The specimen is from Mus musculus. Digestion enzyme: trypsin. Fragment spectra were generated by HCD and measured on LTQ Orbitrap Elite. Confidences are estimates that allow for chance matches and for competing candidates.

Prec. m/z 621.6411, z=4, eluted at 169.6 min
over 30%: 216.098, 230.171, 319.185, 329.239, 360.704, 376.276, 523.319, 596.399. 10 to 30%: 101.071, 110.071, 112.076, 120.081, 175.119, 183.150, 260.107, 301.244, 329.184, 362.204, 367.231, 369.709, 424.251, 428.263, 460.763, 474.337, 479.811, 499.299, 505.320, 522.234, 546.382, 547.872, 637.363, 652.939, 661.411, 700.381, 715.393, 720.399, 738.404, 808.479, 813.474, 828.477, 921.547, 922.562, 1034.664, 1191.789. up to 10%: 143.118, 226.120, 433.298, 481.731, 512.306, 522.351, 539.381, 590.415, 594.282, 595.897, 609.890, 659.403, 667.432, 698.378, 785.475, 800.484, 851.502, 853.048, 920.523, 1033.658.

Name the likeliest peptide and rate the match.
[TMT6plex]-HGVNTISQIIPFK[TMT6plex]TLK[TMT6plex] (0.99)

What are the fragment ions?
y1: 376.28
y3: 590.42
y4^2+: 474.34
y5^2+: 547.87
y6: 1191.79
y6^2+: 596.40
y7^2+: 652.94
b1: 367.23
b2: 424.25
b3: 523.32
b4: 637.36
b4^2+: 319.19
b5: 738.40
b5^2+: 369.71
b6: 851.50
b5-18: 720.40
b5-18^2+: 360.70
b7-18: 920.52
b7-18^2+: 460.76
int. NT: 216.10
int. NTI: 329.18
imm Q: 101.07
imm H: 110.07
imm F: 120.08
whole tag: 230.17

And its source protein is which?
Ribosomal L1 domain-containing protein 1 (Rsl1d1, Q8BVY0), residues 120 to 135.

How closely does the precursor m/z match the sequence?
The theoretical m/z is 621.6384, which gives an error of +4.4 ppm.

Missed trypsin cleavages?
1, on the C-terminal side of K13.